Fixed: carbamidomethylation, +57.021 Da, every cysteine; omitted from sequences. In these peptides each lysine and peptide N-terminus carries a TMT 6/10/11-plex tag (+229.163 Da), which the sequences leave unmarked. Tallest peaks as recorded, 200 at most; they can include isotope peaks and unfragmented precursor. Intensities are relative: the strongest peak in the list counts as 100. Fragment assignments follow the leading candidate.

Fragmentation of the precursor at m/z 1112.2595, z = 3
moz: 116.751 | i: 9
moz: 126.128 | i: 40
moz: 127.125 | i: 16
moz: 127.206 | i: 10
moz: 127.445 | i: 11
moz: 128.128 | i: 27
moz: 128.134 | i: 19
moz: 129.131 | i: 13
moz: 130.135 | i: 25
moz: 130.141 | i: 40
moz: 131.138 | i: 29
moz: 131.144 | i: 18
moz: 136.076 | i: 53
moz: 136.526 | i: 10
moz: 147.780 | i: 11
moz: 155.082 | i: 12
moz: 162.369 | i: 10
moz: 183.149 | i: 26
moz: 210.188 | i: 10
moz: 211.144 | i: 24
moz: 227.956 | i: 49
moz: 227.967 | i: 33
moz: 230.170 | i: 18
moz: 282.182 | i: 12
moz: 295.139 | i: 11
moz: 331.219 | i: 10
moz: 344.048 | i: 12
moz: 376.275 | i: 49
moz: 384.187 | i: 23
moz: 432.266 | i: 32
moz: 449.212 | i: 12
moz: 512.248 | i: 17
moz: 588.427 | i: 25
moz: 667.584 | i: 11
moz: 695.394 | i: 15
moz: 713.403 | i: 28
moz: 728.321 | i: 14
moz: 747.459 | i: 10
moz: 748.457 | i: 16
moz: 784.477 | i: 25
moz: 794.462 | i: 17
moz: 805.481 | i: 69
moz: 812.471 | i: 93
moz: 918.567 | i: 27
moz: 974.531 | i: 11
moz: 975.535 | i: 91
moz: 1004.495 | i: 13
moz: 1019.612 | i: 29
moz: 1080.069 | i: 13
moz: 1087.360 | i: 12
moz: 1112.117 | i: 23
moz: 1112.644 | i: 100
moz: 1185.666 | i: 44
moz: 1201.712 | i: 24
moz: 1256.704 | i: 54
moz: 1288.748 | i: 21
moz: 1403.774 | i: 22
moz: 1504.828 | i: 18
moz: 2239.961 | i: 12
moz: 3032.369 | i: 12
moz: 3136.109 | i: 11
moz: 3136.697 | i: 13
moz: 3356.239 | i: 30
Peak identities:
376.275  y1 +K
588.427  y3 +LV
748.457  y4 +C
805.481  y5 +G
918.567  y6 +L
1019.612  y7 +T
331.219  b1 +T
432.266  b2 +T
713.403  b5 +PPS
812.471  b6 +V
975.535  b7 +Y
1185.666  b9 +PL
1256.704  b10 +A
1201.712  y9-CH4SO
1288.748  y10-CH4SO
695.394  b5-H2O
794.462  b6-H2O
784.477  a6
155.082  int. PG
183.149  int. PL-CO
211.144  int. PL
282.182  int. PLA
384.187  int. PGSAA
512.248  int. PGSAAQ
136.076  Y immonium
230.170  cleaved tag
126.128  reporter ion
127.125  reporter ion
128.128  reporter ion
128.134  reporter ion
129.131  reporter ion
130.135  reporter ion
130.141  reporter ion
131.138  reporter ion
131.144  reporter ion
Candidates:
- TTPPSVYPLAPGSAAQTNSM(+15.99)VTLGCLVK, probability 90%
Theoretical neutral mass: 3333.7718 Da
Matched intensity: 68%
Cleavages seen: 13 of 27

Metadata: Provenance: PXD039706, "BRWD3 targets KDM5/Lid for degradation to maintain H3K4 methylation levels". Organism: Drosophila melanogaster. Sample conditions: material: embryos; time: 18-24 h after egg laying; extract: anti-HA immunoprecipitation; mixed conditions: BRWD3-HA IP and Oregon-R control IP, 3 replicates each. Digestion: trypsin. Instrument: Orbitrap Fusion (fragmentation by HCD).